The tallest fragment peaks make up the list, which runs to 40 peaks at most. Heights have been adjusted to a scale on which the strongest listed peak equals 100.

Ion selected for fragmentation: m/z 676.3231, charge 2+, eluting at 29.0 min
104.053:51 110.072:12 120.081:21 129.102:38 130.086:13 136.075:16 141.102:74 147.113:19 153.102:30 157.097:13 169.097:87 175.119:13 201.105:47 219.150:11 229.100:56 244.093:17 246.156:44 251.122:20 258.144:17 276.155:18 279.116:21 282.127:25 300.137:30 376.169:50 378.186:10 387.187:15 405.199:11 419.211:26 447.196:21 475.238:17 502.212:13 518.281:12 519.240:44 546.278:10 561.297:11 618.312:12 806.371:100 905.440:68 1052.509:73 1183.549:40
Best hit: APMFVMGVNEEK
ID confidence: very strong
Elemental formula: C59H94N14O18S2
Monoisotopic mass: 1350.6312 Da
Explained intensity: 85%
Bond coverage: 9 of 11
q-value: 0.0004
Measured neutral mass: 1350.632 Da
Peptide ends: one end was not made by the enzyme
Residues the ladder does not order: A1-P2, M6-G7
Fragment matches: 806.371 = y7, 169.097 = b2, 141.102 = a2, 1052.509 = y9, 905.440 = y8, 229.100 = int PM, 104.053 = imm M, 376.169 = int PMF, 201.105 = int PM-CO, 519.240 = y4, 1183.549 = y10, 129.102 = y1-H2O, 300.137 = b3, 282.127 = b3-H2O, 120.081 = imm F, 279.116 = int MF, 251.122 = int MF-CO, 147.113 = y1, 276.155 = y2, 244.093 = int NE, 475.238 = int PMFV, 258.144 = y2-H2O, 387.187 = y3-H2O, 157.097 = int GV, 502.212 = y4-NH3, 130.086 = y1-NH3, 518.281 = a5, 618.312 = y5, 405.199 = y3, 378.186 = int MFV, 546.278 = b5

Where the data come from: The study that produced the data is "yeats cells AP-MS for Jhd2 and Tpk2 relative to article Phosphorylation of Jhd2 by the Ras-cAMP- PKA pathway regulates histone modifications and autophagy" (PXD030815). Organism: Saccharomyces cerevisiae. Experimental condition: material: affinity-purified protein complexes from cell lysate; medium: YPD rich medium; time: grown to OD600 1.0; extract: anti-FLAG or IgG bead affinity purification, on-bead trypsin digest. Peptides were produced with trypsin as the protease. Run on Q Exactive HF, fragmented with HCD.